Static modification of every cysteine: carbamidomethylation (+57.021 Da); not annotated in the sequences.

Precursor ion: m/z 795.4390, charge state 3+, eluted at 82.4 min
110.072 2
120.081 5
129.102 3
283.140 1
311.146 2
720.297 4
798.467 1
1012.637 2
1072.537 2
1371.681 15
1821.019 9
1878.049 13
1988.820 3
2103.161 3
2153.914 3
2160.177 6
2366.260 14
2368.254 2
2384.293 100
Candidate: [Gln->pyro-Glu]-QLGPQGPQHFIADLSKKQRPR
Assignment confidence: 90%
Also possible: n/a
PTMs: cyclisation to pyroglutamate on the N-terminus; Monoisotopic mass: 2383.2873 Da; Organism: Mus musculus; Observed mass: 2383.295 Da
Assignments: H immonium (110.07), F immonium (120.08), int(GPQ) (283.14), y13 2+ (798.47), y8 (1012.64), y15 (1821.02), y16 (1878.05), y18 (2103.16), y19 (2160.18), precursor (2384.29)

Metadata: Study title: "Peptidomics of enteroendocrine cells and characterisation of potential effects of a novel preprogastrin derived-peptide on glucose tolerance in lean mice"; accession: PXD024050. Biological source: Mus musculus. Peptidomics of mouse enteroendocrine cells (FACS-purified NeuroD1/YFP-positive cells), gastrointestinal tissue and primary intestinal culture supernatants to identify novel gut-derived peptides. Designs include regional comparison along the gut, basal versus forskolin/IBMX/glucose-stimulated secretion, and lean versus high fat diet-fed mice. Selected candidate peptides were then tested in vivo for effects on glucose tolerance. A protease was not used on the sample before the peptides were measured. Source instrument: Q Exactive.